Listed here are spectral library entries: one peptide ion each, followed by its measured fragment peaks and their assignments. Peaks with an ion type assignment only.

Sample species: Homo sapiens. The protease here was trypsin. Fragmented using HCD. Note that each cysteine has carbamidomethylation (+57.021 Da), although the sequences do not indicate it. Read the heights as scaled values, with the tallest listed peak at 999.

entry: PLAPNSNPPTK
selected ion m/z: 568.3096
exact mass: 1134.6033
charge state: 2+
(84.082 174) = imm(K-NH3)
(86.097 127) = imm(L/I)
(87.056 42) = imm(N)
(129.103 125) = y1-H2O+
(130.086 92) = y1-NH3+
(141.103 43) = internal AP-CO
(147.113 175) = y1+
(169.097 32) = internal AP
(183.150 999) = a2+
(199.108 35) = internal PT
(211.145 942) = b2+
(212.102 43) = internal PN
(282.182 476) = b3+
(345.214 49) = y3+
(413.179 54) = internal PNSN
(419.213 36) = y8-NH3++
(424.253 49) = y4-H2O+
(427.723 245) = y8++
(442.267 619) = y4+
(463.240 76) = y9++
(556.312 49) = y5+
(643.344 69) = y6+
(757.384 83) = y7+
(836.428 28) = y8-H2O+
(854.438 584) = y8+
(925.476 279) = y9+
(1038.557 56) = y10+
$$$$
Conf.: 99%

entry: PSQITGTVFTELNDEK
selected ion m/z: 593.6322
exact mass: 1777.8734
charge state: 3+
(129.103 999) = y1-H2O+
(130.066 217) = y2-NH3++
(130.087 544) = y1-NH3+
(147.113 627) = y1+
(157.097 330) = a2+
(185.092 216) = b2+
(258.145 391) = y2-H2O+
(276.156 239) = y2+
(295.141 244) = b3-H2O+
(313.152 482) = b3+
(391.186 307) = y3+
(426.235 323) = b4+
(505.224 276) = y4+
(527.283 143) = b5+
(618.312 593) = y5+
(667.346 616) = b7-H2O+
(747.356 445) = y6+
(766.409 341) = b8-H2O+
(784.411 147) = b8+
(848.406 701) = y7+
(977.468 181) = y8-H2O+
(995.475 394) = y8+
$$$$
Conf.: 99%

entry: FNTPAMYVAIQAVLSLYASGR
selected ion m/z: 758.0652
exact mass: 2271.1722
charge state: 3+
(157.133 51) = internal AI-CO
(158.093 48) = y1-NH3+
(169.098 58) = internal PA
(171.113 52) = internal VA
(172.108 46) = internal QA-CO
(175.119 96) = y1+
(185.129 59) = internal AI
(200.103 75) = internal QA
(201.124 49) = internal LS
(216.098 45) = internal NT
(232.141 106) = y2+
(242.150 117) = internal IQ
(245.093 79) = b2-NH3+
(262.119 336) = b2+
(299.172 46) = internal QAV
(300.137 68) = internal PAM
(313.187 99) = internal AIQ
(319.173 190) = y3+
(363.167 170) = b3+
(390.210 280) = y4+
(553.273 621) = y5+
(562.271 95) = internal PAMYV
(573.815 46) = y11-H2O++
(633.306 124) = internal PAMYVA
(644.286 81) = b6-H2O+
(662.295 56) = b6+
(666.358 343) = y6+
(735.372 50) = y7-H2O+
(753.390 999) = y7+
(807.349 93) = b7-H2O+
(808.341 72) = b7-NH3+
(825.361 100) = b7+
(848.459 57) = y8-H2O+
(866.474 778) = y8+
(906.414 71) = b8-H2O+
(907.410 100) = b8-NH3+
(924.426 81) = b8+
(965.543 404) = y9+
(977.457 142) = b9-H2O+
(978.448 173) = b9-NH3+
(995.469 167) = b9+
(1036.582 417) = y10+
(1090.534 50) = b10-H2O+
(1091.534 55) = b10-NH3+
(1108.546 47) = b10+
(1147.619 67) = y11-NH3+
(1164.639 263) = y11+
(1277.723 55) = y12+
(1307.657 50) = b12+
(1348.761 84) = y13+
$$$$
Conf.: 99%